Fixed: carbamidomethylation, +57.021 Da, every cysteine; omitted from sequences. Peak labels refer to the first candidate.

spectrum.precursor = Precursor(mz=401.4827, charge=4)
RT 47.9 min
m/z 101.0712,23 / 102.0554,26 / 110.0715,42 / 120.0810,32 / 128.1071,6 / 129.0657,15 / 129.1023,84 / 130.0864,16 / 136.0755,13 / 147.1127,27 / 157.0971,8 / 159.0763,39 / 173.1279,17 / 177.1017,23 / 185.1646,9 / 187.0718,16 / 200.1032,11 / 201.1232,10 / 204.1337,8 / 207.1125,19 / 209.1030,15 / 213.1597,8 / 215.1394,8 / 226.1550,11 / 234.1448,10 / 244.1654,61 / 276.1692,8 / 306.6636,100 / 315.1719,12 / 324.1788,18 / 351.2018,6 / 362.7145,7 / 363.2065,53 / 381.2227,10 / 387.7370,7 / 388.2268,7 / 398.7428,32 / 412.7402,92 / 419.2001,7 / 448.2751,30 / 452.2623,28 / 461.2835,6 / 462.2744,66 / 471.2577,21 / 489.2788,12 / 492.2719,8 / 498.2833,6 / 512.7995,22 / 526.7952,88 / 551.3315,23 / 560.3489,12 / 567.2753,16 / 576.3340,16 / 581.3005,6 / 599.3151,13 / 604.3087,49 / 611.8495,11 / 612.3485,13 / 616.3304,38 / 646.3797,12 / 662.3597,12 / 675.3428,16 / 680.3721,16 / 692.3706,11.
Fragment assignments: 147.1127 y1 +K, 244.1654 y2 +P, 381.2227 y3 +H, 452.2623 y4 +A, 551.3315 y5 +V, 276.1692 y5^2+, 680.3721 y6 +E, 306.6636 b5^2+, 363.2065 b6^2+ +L, 412.7402 b7^2+ +V, 462.2744 b8^2+ +V, 526.7952 b9^2+ +E, 576.3340 b10^2+ +V, 611.8495 b11^2+ +A, 129.1023 y1-H2O, 130.0864 y1-NH3, 226.1550 y2-H2O, 662.3597 y6-H2O, 185.1646 int LV-CO, 209.1030 int AH, 213.1597 int LV, 102.0554 imm E, 110.0715 imm H, 612.3485 b11^2+ isotope
Possible identities: {"SRRPDLVVEVAHPK": "secure"}
PTMs: none
Formula: C70H119N23O20
Share of listed intensity explained: 57%
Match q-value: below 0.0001
Protein match: Isoform 2 of Aspartate dehydrogenase domain-containing protein (ASPDH, A6ND91-2)
Protein positions: 10-23
Species: Homo sapiens
Precursor neutral mass: 1601.902 Da

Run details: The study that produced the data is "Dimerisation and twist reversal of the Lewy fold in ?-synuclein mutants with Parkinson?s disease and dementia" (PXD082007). Origin (species): Homo sapiens. Experimental condition: material: brain; extract: sarkosyl-insoluble fraction; clinical group: Parkinson's disease; method: label-free LC-MS/MS, Q Exactive Plus. Protein digestion was performed with trypsin. Peptide fragmentation: HCD.